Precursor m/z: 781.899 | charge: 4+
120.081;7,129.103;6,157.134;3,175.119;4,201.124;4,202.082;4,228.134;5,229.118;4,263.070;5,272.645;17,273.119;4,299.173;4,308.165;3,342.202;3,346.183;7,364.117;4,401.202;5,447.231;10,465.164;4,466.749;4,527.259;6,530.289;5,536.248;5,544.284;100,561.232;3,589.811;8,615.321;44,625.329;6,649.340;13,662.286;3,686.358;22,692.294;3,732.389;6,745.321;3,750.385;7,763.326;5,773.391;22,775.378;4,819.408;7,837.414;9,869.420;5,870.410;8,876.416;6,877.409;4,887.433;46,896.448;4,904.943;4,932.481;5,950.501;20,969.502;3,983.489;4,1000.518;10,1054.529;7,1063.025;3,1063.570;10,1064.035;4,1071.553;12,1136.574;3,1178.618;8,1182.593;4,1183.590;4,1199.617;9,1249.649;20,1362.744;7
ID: KMEFITSLLDALTTDM[Oxidation]VQAINSAAPTGGGR 99%
Chemical formula: C133H222N36O46S2
Theoretical neutral mass: 3123.5580 Da
Explained intensity: 88%
Backbone bonds with an ion: 20 of 29
Neutral mass: 3123.567 Da
Stretches of unproven order: K1-F4, L9-D10, T14-V17
What each peak is: 120.081 imm(F), 175.119 y1, 201.124 SL internal, 202.082 NS internal, 228.134 VQ internal, 229.118 LD internal, 263.070 DM[Oxidation] internal, 272.645 y6^2, 273.119 NSA internal, 299.173 VQA internal, 308.165 y7^2, 342.202 LLD internal, 346.183 y4, 364.117 TDM[Oxidation] internal, 401.202 DALT internal, 447.231 y5, 465.164 TTDM[Oxidation] internal, 466.749 b8-H2O^2, 527.259 y6-NH3, 536.248 b4, 544.284 y6, 589.811 b10^2, 615.321 y7, 625.329 b11^2, 649.340 b5, 686.358 y8, 732.389 b13^2, 750.385 b6, 773.391 y9, 819.408 b7-H2O, 837.414 b7, 869.420 y10-H2O, 870.410 y10-NH3, 887.433 y10, 904.943 b16-H2O^2, 950.501 b8, 983.489 y11-NH3, 1000.518 y11, 1054.529 y12-NH3, 1063.025 b19^2, 1071.553 y12, 1178.618 b10, 1182.593 y13-NH3, 1183.590 y13-NH3 iso1, 1199.617 y13, 1249.649 b11, 1362.744 b12

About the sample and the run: This sample is of Homo sapiens origin. Digest: trypsin. Frag. method: HCD.